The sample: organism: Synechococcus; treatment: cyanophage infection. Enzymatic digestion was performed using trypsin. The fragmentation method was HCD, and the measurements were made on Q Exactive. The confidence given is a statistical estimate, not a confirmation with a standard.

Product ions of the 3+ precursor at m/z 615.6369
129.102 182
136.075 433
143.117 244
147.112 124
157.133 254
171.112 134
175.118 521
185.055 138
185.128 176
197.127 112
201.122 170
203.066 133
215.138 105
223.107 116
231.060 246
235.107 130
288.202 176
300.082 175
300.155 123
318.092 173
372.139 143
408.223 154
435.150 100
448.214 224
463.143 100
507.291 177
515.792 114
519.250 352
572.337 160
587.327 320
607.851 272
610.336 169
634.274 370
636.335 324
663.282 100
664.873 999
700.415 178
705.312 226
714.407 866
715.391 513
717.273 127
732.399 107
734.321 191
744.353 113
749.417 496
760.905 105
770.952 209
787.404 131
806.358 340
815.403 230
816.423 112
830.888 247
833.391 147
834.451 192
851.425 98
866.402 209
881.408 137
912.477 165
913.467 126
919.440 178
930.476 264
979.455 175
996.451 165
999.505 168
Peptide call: LADLADHLYVANQMDR, very high, 99%
Molecular formula: C79H125N23O26S
Monoisotopic mass: 1843.8887 Da
Bond coverage: 8 of 15
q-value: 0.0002
Order not fixed by the main ion series: L4-L8, N12-D15
Matched peaks:
y1: 175.12
imm(Y): 136.08
a2: 157.13
y14++: 830.89
y15++: 866.40
y6: 734.32
b2: 185.13
y8: 996.45
y7: 833.39
b3: 300.16
y5: 663.28
Probably mixed in: AVATRPTHPVLANVLLTADAGTDR (4+), giving b2 171.11, y4 448.21, y5 519.25, y6 634.27, y7 705.31, y8 806.36, b8 834.45, y9 919.44